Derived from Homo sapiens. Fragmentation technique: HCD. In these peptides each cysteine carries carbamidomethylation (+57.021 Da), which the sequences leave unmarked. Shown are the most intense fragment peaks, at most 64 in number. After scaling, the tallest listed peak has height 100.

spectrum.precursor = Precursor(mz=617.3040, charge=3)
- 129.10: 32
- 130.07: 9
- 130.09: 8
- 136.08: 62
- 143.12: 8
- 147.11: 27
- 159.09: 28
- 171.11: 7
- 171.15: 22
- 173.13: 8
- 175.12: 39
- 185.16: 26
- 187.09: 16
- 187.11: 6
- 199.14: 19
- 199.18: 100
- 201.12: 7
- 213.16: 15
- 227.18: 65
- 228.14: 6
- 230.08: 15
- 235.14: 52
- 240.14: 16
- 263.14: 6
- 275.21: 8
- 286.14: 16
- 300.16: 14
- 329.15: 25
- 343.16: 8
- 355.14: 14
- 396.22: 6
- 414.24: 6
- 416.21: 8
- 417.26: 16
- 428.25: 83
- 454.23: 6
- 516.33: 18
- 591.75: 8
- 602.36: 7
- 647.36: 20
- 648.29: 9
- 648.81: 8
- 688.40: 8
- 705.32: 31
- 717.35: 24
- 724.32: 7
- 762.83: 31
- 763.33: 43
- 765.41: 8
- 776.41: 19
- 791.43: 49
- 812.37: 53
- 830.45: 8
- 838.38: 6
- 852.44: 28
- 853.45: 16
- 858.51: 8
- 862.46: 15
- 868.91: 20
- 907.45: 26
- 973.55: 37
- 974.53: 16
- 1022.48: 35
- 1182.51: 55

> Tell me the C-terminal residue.
G, that is, glycine.

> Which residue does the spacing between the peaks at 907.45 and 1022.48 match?
The gap is 115.03, which matches aspartate (D), residue mass 115.03.

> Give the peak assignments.
- 417.26: y4
- 516.33: y5
- 647.36: y6
- 776.41: y7
- 907.45: y8
- 454.23: y8++
- 1022.48: y9
- 1182.51: y10
- 591.75: y10++
- 648.29: y11++
- 705.32: y12++
- 762.83: y13++
- 812.37: y14++
- 868.91: y15++
- 227.18: b2
- 199.18: a2
- 329.15: int VDN
- 763.33: y13++ isotope

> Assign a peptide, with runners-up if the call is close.
- ILVDNLCDMEMVNKVG	90%

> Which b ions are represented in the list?
b2.

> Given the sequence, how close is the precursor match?
The error is +6.4 ppm relative to the theoretical m/z of 617.3001.

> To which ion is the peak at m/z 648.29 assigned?
m/z 648.29 is y11++: the last 11 residues (LCDMEMVNKVG), charge 2+.

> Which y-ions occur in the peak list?
y4, y5, y6, y7, y8, y9, y10, y11, y12, y13, y14 and y15.